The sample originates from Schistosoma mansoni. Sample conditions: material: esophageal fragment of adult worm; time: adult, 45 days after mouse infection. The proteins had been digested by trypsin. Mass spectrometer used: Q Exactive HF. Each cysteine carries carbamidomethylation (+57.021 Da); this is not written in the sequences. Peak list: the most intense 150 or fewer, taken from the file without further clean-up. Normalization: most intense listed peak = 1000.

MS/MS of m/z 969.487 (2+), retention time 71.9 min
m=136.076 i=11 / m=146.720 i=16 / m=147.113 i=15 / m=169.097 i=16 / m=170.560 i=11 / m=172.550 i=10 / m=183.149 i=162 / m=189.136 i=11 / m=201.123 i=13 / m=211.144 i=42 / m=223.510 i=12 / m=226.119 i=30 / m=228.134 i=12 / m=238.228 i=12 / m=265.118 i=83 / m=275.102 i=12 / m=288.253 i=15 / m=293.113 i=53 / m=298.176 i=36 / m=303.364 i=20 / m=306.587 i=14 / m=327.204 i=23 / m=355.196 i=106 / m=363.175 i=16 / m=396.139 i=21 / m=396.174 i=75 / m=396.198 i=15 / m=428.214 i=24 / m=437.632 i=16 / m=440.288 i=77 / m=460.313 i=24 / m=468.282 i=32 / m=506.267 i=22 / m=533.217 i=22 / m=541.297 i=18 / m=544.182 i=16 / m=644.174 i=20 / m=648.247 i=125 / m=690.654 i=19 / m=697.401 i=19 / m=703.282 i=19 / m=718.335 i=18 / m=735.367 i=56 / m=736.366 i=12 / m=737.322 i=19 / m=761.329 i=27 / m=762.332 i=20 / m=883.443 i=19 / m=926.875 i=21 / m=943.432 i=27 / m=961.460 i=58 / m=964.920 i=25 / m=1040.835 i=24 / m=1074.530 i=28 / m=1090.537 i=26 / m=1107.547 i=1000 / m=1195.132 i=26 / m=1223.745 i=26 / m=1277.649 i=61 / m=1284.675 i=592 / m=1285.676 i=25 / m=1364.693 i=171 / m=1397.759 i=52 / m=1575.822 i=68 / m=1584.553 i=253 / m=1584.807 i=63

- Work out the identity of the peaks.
  147.113 (y1), 460.313 (y4), 735.367 (y6), 1107.547 (y9), 1277.649 (y11), 1364.693 (y12), 293.113 (b2), 718.335 (b7), 1090.537 (y9-NH3), 275.102 (b2-H2O), 265.118 (a2), 298.176 (int PIS), 355.196 (int PISG), 468.282 (int PISGI), 533.217 (int PQFC), 648.247 (int PQFCD), 761.329 (int PQFCDL), 136.076 (imm(Y)), 736.366 (y6 M+1), 762.332 (int PQFCDL M+1)

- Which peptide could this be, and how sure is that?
  1) EYAPISGIPQFCDLSIK	high, 99%
Probably co-isolated: IAENLLPILGSSEESIPR/2 at m/z 969.53, with 428.214 (b4), 541.297 (b5), 961.460 (y9), 1284.675 (y12), 1397.759 (y13)